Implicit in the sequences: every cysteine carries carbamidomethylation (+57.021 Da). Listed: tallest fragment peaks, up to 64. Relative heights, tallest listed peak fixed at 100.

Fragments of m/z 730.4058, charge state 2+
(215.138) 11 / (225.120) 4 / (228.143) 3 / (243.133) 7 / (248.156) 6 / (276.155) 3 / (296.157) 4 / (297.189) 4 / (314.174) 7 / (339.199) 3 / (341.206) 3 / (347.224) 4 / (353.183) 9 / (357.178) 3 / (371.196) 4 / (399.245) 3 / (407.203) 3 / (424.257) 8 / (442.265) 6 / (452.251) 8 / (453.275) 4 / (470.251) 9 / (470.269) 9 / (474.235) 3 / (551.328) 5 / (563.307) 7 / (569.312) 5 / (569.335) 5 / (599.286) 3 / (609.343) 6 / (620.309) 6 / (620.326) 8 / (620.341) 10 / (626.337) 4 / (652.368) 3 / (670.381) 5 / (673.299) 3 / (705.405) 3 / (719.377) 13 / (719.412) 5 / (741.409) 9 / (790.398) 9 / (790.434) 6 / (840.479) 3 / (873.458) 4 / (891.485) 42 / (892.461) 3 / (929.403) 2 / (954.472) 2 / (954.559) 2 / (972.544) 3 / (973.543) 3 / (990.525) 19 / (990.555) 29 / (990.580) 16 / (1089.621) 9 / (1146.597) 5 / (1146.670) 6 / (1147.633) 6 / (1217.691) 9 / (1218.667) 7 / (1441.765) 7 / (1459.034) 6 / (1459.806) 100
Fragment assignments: a2 at 215.138, b2-H2O at 225.120, b2 at 243.133, y2 at 248.156, b3-H2O at 296.157, b3 at 314.174, y3 at 347.224, b4-H2O at 353.183, b4 at 371.196, b5-H2O at 452.251, b5 at 470.269, b6-H2O at 551.328, y5 at 563.307, b6 at 569.335, y13++ at 609.343, y6 at 620.326, b7-H2O at 652.368, b7 at 670.381, b8 at 741.409, y8 at 790.434, b9 at 840.479, y9-H2O at 873.458, y9 at 891.485, y10-H2O at 972.544, y10-NH3 at 973.543, y10 at 990.555, y11 at 1089.621, y13 at 1217.691, precursor at 1459.806
First choice: EIAGVVTAVGSEVTK 99%
Modified residues: none; Elemental formula: C63H110N16O23; Calculated monoisotopic mass: 1458.7930 Da; Mass error: +2.8 ppm; Backbone bonds with an ion: 11 of 14; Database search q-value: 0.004; Observed mass: 1458.797 Da; Cleavage: one end was not made by the enzyme; Stretches of unproven order: E1-I2, S11-E12, T14-K15

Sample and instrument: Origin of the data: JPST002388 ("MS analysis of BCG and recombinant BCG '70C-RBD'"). Conditions of this sample: organism: Mycobacterium bovis BCG; medium: Sauton medium; extract: SDS-PAGE gel band, in-gel trypsin digest. Cleavage enzyme: trypsin. The instrument used was TripleTOF 5600.